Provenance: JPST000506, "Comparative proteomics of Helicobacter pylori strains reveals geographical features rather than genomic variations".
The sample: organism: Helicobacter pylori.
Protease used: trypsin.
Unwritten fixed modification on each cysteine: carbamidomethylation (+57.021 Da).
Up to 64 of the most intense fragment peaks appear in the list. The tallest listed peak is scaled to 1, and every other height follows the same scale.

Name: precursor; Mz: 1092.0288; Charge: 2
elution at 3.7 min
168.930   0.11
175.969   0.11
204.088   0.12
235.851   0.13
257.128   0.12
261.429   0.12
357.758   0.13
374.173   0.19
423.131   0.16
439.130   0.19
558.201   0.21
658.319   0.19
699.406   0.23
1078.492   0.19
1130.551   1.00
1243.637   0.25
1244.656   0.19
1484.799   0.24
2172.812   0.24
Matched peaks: 374.173 -> int. PFE | 423.131 -> int. CDF | 439.130 -> b3 | 658.319 -> y5 | 1130.551 -> y9 | 1243.637 -> y10 | 1484.799 -> y13
Candidates:
#1 YCDFLGAILPFEVGYYQK	probable
PTMs: only the fixed ones; Chemical formula: C105H147N21O28S; Share of listed intensity explained: 54%; From protein: Lipid-A-disaccharide synthase (lpxB, O25537); Residues: 125-142; Measured neutral mass: 2182.043 Da; Stretches of unproven order: Y1-D3, F4-L5, G6-I8, P10-V13, G14-K18